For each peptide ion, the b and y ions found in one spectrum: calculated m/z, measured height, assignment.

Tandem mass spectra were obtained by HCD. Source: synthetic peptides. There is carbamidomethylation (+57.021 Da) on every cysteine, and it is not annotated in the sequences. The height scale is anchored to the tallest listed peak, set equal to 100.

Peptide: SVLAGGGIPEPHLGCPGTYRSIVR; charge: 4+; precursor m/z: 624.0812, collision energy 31
175.119 9 y1
187.108 57 b2
300.192 33 b3
371.229 7 b4
428.250 1 b5
505.933 5 y13(3+)
538.284 40 y14(3+)
581.298 3 y15(3+)
604.814 2 y10(2+)
613.649 75 y16(3+)
633.325 13 y11(2+)
670.351 3 y18(3+)
689.358 8 y19(3+)
689.867 11 y12(2+)
708.365 37 y20(3+)
732.044 17 y21(3+)
758.396 4 y13(2+)
769.739 5 y22(3+)
800.401 2 b17(2+)
806.922 41 y14(2+)
871.444 6 y15(2+)
919.970 100 y16(2+)
1062.044 3 y20(2+)

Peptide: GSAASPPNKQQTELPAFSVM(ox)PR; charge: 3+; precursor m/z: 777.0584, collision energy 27
175.119 5 y1
216.098 4 b3
287.135 10 b4
374.167 17 b5
460.737 52 y8(2+)
517.279 6 y9(2+)
584.291 6 b12(2+)
605.308 15 y5
648.813 14 b13(2+)
696.353 5 y12(2+)
705.355 6 b14(2+)
752.376 23 y6
823.413 19 y7
824.430 7 y14(2+)
906.450 10 b18(2+)
920.466 100 y8
929.978 6 y16(2+)
978.504 28 y17(2+)
1022.020 6 y18(2+)
1033.550 8 y9
1162.593 6 y10
1296.618 9 b13
1409.702 11 b14

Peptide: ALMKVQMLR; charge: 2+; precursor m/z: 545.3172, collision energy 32
175.119 18 y1
185.128 42 b2
288.203 5 y2
316.169 4 b3
323.689 1 y5(2+)
387.736 39 y6(2+)
419.243 12 y3
444.264 4 b4
453.257 51 y7(2+)
509.799 15 y8(2+)
543.332 10 b5
547.302 53 y4
646.370 100 y5
671.391 2 b6
774.465 59 y6
802.431 2 b7
905.506 55 y7
915.515 1 b8
1018.590 1 y8

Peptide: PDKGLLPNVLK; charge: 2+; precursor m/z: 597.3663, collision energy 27
147.113 24 y1
213.087 24 b2
260.197 22 y2
341.182 39 b3
359.265 5 y3
398.203 11 b4
418.237 5 b8(2+)
467.771 17 b9(2+)
491.326 91 y9(2+)
511.287 25 b5
524.313 5 b10(2+)
548.840 39 y10(2+)
570.361 69 y5
624.372 51 b6
683.445 44 y6
721.424 2 b7
796.529 17 y7
853.551 100 y8
934.536 19 b9
981.646 22 y9
1047.620 19 b10
1096.672 14 y10

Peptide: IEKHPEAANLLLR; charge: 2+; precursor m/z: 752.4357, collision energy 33
175.119 6 y1
243.134 3 b2
288.203 1 y2
371.229 3 b3
401.287 1 y3
495.754 1 b9(2+)
498.795 9 y9(2+)
508.288 6 b4
514.371 1 y4
552.296 1 b10(2+)
567.325 21 y10(2+)
605.341 1 b5
608.838 1 b11(2+)
628.414 1 y5
631.372 6 y11(2+)
665.380 1 b12(2+)
695.894 2 y12(2+)
699.451 2 y6
734.383 1 b6
770.488 8 y7
876.457 1 b8
899.531 5 y8
990.500 1 b9
996.584 100 y9
1103.584 1 b10
1133.643 9 y10
1216.668 1 b11
1261.738 1 y11
1329.753 1 b12

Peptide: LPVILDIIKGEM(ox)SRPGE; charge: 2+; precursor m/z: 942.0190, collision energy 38
148.060 1 y1
211.144 55 b2
302.135 7 y3
310.213 100 b3
423.297 40 b4
458.236 5 y4
503.735 4 y9(2+)
536.381 7 b5
545.268 7 y5
651.408 35 b6
674.332 3 y12(2+)
692.303 4 y6
730.874 3 y13(2+)
764.492 8 b7
787.416 2 y14(2+)
821.346 3 y7
878.367 25 y8
885.477 4 y16(2+)
1006.462 21 y9
1119.546 15 y10
1232.630 10 y11
1347.657 14 y12
1460.741 9 y13
1573.825 3 y14
1672.894 3 y15

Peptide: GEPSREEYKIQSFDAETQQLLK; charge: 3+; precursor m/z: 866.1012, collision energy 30
147.113 52 y1
187.071 34 b2
260.197 60 y2
373.281 27 y3
501.340 23 y4
527.257 9 b5
538.754 14 b9(2+)
595.296 100 b10(2+)
596.814 4 y10(2+)
629.398 15 y5
656.300 11 b6
659.325 55 b11(2+)
702.841 22 b12(2+)
704.359 5 y12(2+)
730.446 44 y6
760.901 8 y13(2+)
776.376 23 b13(2+)
785.342 56 b7
824.949 7 y14(2+)
833.889 61 b14(2+)
859.488 40 y7
869.408 20 b15(2+)
906.481 7 y15(2+)
930.525 70 y8
933.929 43 b16(2+)
948.406 79 b8
984.453 18 b17(2+)
1045.552 78 y9
1048.482 28 b18(2+)
1076.501 75 b9
1112.511 39 b19(2+)
1169.053 17 b20(2+)
1189.585 36 b10
1192.621 53 y10
1205.616 10 y20(2+)
1225.595 6 b21(2+)
1279.653 94 y11
1317.643 7 b11
1404.675 5 b12
1407.711 42 y12
1520.796 11 y13